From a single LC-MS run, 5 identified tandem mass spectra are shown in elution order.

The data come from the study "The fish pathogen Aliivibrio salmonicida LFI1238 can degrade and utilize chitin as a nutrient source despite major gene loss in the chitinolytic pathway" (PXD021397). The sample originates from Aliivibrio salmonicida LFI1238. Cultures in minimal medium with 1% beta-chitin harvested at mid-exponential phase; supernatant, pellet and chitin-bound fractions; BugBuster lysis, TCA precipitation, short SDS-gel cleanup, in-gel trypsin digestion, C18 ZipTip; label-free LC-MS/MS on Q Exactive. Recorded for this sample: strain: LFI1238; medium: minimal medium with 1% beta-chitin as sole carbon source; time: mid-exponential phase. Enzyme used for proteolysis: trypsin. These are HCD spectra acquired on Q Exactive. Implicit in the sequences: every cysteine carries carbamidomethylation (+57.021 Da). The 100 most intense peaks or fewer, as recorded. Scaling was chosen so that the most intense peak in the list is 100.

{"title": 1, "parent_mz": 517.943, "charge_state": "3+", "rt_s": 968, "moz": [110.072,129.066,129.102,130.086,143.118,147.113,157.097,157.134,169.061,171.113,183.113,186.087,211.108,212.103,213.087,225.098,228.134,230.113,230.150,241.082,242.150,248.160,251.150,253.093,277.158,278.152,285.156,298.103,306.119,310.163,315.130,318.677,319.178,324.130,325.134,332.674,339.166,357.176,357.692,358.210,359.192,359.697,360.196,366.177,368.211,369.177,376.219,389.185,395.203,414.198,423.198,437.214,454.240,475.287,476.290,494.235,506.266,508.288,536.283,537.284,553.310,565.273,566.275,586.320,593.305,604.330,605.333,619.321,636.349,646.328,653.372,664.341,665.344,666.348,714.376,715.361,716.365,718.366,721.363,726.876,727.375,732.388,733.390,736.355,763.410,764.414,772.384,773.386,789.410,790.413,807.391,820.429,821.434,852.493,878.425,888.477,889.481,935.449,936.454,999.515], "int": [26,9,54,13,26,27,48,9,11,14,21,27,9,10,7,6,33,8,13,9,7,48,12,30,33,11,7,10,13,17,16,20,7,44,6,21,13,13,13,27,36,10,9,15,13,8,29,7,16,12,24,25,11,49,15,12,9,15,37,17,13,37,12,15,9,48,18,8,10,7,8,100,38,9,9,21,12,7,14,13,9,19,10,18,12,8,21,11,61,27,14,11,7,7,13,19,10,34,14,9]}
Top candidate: VADHLQVGQEVQTK
Certainty: almost certain
Modified residues: none | Calculated mass: 1550.8053 Da | Species: Aliivibrio salmonicida
Fragment assignments:
m/z 147.113: y1 +K
m/z 248.160: y2 +T
m/z 376.219: y3 +Q
m/z 475.287: y4 +V
m/z 604.330: y5 +E
m/z 732.388: y6 +Q
m/z 789.410: y7 +G
m/z 888.477: y8 +V
m/z 726.876: y13^2
m/z 171.113: b2 +VA
m/z 423.198: b4 +DH
m/z 212.103: b4^2
m/z 536.283: b5 +L
m/z 664.341: b6 +Q
m/z 332.674: b6^2
m/z 763.410: b7 +V
m/z 820.429: b8 +G
m/z 129.102: y1-H2O
m/z 130.086: y1-NH3
m/z 230.150: y2-H2O
m/z 358.210: y3-H2O
m/z 359.192: y3-NH3
m/z 586.320: y5-H2O
m/z 714.376: y6-H2O
m/z 715.361: y6-NH3
m/z 357.692: y6-H2O^2
m/z 772.384: y7-NH3
m/z 999.515: y9-NH3
m/z 718.366: y13-NH3^2
m/z 646.328: b6-H2O
m/z 143.118: a2
m/z 395.203: a4
m/z 508.288: a5
m/z 636.349: a6
m/z 157.097: internal VG
m/z 186.087: internal GQ
m/z 225.098: internal DH-CO
m/z 228.134: internal QV
m/z 230.113: internal QT
m/z 242.150: internal LQ
m/z 251.150: internal HL
m/z 253.093: internal DH
m/z 285.156: internal QVG
m/z 315.130: internal GQE
m/z 324.130: internal ADH
m/z 339.166: internal QEV-H2O
m/z 357.176: internal QEV
m/z 366.177: internal DHL
m/z 414.198: internal VGQE
m/z 437.214: internal ADHL
m/z 494.235: internal DHLQ
m/z 110.072: Imm-H
m/z 325.134: internal ADH isotope
m/z 360.196: y3-NH3 isotope
m/z 476.290: y4 isotope
m/z 537.284: b5 isotope
m/z 605.333: y5 isotope
m/z 665.344: b6 isotope
m/z 666.348: b6 2nd isotope
m/z 716.365: y6-NH3 isotope
m/z 727.375: y13^2 isotope
m/z 733.390: y6 isotope
m/z 764.414: b7 isotope
m/z 773.386: y7-NH3 isotope
m/z 790.413: y7 isotope
m/z 821.434: b8 isotope
m/z 889.481: y8 isotope

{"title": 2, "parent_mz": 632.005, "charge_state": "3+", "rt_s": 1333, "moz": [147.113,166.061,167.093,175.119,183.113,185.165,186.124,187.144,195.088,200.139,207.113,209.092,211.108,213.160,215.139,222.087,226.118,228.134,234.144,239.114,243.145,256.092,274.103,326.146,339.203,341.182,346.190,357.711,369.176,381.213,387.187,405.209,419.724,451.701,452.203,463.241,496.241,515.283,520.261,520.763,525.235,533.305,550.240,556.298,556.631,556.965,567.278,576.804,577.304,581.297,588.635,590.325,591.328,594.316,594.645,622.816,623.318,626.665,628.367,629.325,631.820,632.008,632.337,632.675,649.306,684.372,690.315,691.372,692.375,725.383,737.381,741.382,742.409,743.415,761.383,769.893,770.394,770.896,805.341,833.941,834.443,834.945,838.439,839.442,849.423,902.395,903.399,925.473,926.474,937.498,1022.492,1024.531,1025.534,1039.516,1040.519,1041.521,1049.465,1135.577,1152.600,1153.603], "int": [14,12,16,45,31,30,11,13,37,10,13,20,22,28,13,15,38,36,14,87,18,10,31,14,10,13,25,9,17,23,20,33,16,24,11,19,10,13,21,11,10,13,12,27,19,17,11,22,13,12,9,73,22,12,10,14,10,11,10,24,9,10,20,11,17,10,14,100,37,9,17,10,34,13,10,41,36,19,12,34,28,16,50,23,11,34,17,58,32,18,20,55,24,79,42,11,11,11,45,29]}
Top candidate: LNKGDTILNSFTGKTER
Certainty: almost certain
Modified residues: none | Calculated mass: 1892.9956 Da | Species: Aliivibrio salmonicida
Fragment assignments:
m/z 175.119: y1 +R
m/z 405.209: y3 +TE
m/z 533.305: y4 +K
m/z 590.325: y5 +G
m/z 691.372: y6 +T
m/z 346.190: y6^2
m/z 838.439: y7 +F
m/z 419.724: y7^2
m/z 925.473: y8 +S
m/z 463.241: y8^2
m/z 1039.516: y9 +N
m/z 520.261: y9^2
m/z 1152.600: y10 +L
m/z 576.804: y10^2
m/z 741.382: y13^2 +DTI
m/z 769.893: y14^2 +G
m/z 833.941: y15^2 +K
m/z 556.298: y15^3
m/z 228.134: b2 +LN
m/z 629.325: b6
m/z 742.409: b7 +I
m/z 1022.492: y9-NH3
m/z 1135.577: y10-NH3
m/z 761.383: y14-NH3^2
m/z 211.108: b2-NH3
m/z 339.203: b3-NH3
m/z 725.383: b7-NH3
m/z 200.139: a2
m/z 632.008: precursor^3
m/z 186.124: internal KG
m/z 187.144: internal TI-CO
m/z 215.139: internal TI
m/z 243.145: internal NK
m/z 256.092: internal GDT-H2O
m/z 274.103: internal GDT
m/z 387.187: internal GDTI
m/z 520.763: y9^2 isotope
m/z 556.631: y15^3 isotope
m/z 556.965: y15^3 2nd isotope
m/z 577.304: y10^2 isotope
m/z 591.328: y5 isotope
m/z 632.337: precursor^3 isotope
m/z 632.675: precursor^3 2nd isotope
m/z 692.375: y6 isotope
m/z 743.415: b7 isotope
m/z 770.394: y14^2 isotope
m/z 770.896: y14^2 2nd isotope
m/z 834.443: y15^2 isotope
m/z 834.945: y15^2 2nd isotope
m/z 839.442: y7 isotope
m/z 926.474: y8 isotope
m/z 1040.519: y9 isotope
m/z 1041.521: y9 2nd isotope
m/z 1153.603: y10 isotope
Likely co-fragmented peptide: THSSLGLADFSK, 2+, precursor 631.82. Ions: y1 147.113, y2 234.144, b2 239.114, b3 326.146, y3 381.213, y4 496.241, y5 567.278, y7 737.381, y9 937.498, y10 1024.531

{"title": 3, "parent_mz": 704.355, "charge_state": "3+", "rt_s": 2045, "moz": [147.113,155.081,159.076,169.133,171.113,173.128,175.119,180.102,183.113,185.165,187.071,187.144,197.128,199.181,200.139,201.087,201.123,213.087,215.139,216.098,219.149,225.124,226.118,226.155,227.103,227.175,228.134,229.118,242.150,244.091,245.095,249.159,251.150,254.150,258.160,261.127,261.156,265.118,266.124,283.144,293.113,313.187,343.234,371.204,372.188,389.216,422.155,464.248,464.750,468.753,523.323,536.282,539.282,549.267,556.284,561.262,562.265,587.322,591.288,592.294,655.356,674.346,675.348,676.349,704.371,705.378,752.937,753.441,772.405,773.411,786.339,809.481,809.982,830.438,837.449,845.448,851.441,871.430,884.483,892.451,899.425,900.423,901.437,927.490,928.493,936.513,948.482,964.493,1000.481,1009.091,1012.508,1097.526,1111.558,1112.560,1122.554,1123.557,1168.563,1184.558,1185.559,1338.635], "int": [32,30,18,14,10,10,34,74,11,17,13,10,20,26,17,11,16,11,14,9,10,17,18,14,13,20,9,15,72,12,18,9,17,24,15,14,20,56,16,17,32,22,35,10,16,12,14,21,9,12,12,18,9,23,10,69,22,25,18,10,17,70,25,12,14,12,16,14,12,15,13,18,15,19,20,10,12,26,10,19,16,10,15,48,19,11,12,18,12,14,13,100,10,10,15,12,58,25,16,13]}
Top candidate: YEEVQHLLGDPGVIGDQNK
Certainty: almost certain
Modified residues: none | Calculated mass: 2110.0331 Da | Species: Aliivibrio salmonicida
Fragment assignments:
m/z 147.113: y1 +K
m/z 261.156: y2 +N
m/z 389.216: y3 +Q
m/z 561.262: y5 +GD
m/z 674.346: y6 +I
m/z 773.411: y7 +V
m/z 830.438: y8 +G
m/z 927.490: y9 +P
m/z 464.248: y9^2
m/z 845.448: y16^2
m/z 293.113: b2 +YE
m/z 422.155: b3 +E
m/z 786.339: b6 +VQH
m/z 899.425: b7 +L
m/z 1012.508: b8 +L
m/z 1184.558: b10 +GD
m/z 1338.635: b12 +PG
m/z 371.204: y3-H2O
m/z 372.188: y3-NH3
m/z 265.118: a2
m/z 871.430: a7
m/z 254.150: internal PGV
m/z 539.282: internal PGVIGD
m/z 266.124: a2 isotope
m/z 464.750: y9^2 isotope
m/z 562.265: y5 isotope
m/z 675.348: y6 isotope
m/z 676.349: y6 2nd isotope
m/z 900.423: b7 isotope
m/z 928.493: y9 isotope
m/z 1185.559: b10 isotope

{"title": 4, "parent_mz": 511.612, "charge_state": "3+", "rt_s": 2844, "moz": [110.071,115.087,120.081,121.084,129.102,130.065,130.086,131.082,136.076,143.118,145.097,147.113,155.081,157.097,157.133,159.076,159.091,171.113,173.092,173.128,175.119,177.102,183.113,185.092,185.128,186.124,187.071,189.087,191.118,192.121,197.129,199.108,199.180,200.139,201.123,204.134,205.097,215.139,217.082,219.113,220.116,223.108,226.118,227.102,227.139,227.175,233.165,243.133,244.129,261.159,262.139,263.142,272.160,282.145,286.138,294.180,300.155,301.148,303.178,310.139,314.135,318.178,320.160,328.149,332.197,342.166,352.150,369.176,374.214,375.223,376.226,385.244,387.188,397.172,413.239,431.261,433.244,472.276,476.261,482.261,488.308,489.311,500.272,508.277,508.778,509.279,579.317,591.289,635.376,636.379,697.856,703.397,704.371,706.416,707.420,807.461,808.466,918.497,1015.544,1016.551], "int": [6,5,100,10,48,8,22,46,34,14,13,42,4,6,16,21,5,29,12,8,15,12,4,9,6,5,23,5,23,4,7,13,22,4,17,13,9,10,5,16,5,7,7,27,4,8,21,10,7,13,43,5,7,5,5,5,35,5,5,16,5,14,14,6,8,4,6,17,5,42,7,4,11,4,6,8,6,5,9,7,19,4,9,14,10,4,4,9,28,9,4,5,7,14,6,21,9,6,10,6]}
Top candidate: LGELSPETAFILDK
Certainty: almost certain
Modified residues: none | Calculated mass: 1531.8134 Da | Species: Aliivibrio salmonicida
Fragment assignments:
m/z 147.113: y1 +K
m/z 262.139: y2 +D
m/z 375.223: y3 +L
m/z 488.308: y4 +I
m/z 635.376: y5 +F
m/z 706.416: y6 +A
m/z 807.461: y7 +T
m/z 171.113: b2 +LG
m/z 300.155: b3 +E
m/z 413.239: b4 +L
m/z 500.272: b5 +S
m/z 129.102: y1-H2O
m/z 130.086: y1-NH3
m/z 244.129: y2-H2O
m/z 918.497: y8-H2O
m/z 1015.544: y9-H2O
m/z 508.277: y9-H2O^2
m/z 282.145: b3-H2O
m/z 482.261: b5-H2O
m/z 579.317: b6-H2O
m/z 143.118: a2
m/z 272.160: a3
m/z 385.244: a4
m/z 472.276: a5
m/z 310.139: internal PET-H2O
m/z 314.135: internal SPE
m/z 320.160: internal TAF
m/z 328.149: internal PET
m/z 332.197: internal AFI
m/z 387.188: internal GELS
m/z 433.244: internal TAFI
m/z 120.081: Imm-F
m/z 121.084: Imm-F isotope
m/z 263.142: y2 isotope
m/z 376.226: y3 isotope
m/z 489.311: y4 isotope
m/z 508.778: y9-H2O^2 isotope
m/z 509.279: y9-H2O^2 2nd isotope
m/z 636.379: y5 isotope
m/z 707.420: y6 isotope
m/z 808.466: y7 isotope
m/z 1016.551: y9-H2O isotope

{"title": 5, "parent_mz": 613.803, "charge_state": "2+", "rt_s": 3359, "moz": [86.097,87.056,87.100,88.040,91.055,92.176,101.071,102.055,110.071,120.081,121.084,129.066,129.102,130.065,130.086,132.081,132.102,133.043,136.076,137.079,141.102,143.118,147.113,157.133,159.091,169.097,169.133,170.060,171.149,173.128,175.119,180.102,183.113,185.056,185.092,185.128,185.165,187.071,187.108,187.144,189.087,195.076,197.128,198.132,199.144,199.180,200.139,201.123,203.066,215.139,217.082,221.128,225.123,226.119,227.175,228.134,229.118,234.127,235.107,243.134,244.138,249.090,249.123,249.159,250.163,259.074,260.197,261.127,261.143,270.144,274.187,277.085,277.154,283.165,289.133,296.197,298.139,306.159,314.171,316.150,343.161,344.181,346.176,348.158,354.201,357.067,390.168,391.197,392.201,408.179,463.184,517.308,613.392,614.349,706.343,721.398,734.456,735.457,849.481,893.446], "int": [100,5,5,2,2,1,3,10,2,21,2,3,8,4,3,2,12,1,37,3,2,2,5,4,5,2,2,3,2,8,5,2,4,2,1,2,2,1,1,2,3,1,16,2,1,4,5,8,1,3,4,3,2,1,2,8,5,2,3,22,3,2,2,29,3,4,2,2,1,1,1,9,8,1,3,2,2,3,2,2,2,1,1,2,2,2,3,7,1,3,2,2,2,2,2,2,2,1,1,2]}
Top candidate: YINLDSLM[+15.9949]EI
Certainty: almost certain
Modified residues: oxidation on M8 | Calculated mass: 1225.5900 Da | Species: Aliivibrio salmonicida
Fragment assignments:
m/z 132.102: y1 +I
m/z 261.143: y2 +E
m/z 408.179: y3 +M[+15.9949]
m/z 277.154: b2 +YI
m/z 391.197: b3 +N
m/z 706.343: b6 +LDS
m/z 243.134: y2-H2O
m/z 344.181: y3-CH4SO
m/z 390.168: y3-H2O
m/z 249.159: a2
m/z 173.128: internal SL-CO
m/z 183.113: internal SL-H2O
m/z 185.056: internal DS-H2O
m/z 200.139: internal IN-CO
m/z 201.123: internal SL
m/z 203.066: internal DS
m/z 228.134: internal IN
m/z 229.118: internal LD
m/z 249.090: internal M[+15.9949]E-CO
m/z 259.074: internal M[+15.9949]E-H2O
m/z 261.127: internal LM[+15.9949]
m/z 277.085: internal M[+15.9949]E
m/z 298.139: internal LDS-H2O
m/z 316.150: internal LDS
m/z 343.161: internal NLD
m/z 348.158: internal SLM[+15.9949]
m/z 463.184: internal DSLM[+15.9949]
m/z 86.097: Imm-L/I
m/z 87.056: Imm-N
m/z 88.040: Imm-D
m/z 102.055: Imm-E
m/z 136.076: Imm-Y
m/z 87.100: Imm-L/I isotope
m/z 137.079: Imm-Y isotope
m/z 244.138: y2-H2O isotope
m/z 250.163: a2 isotope
m/z 392.201: b3 isotope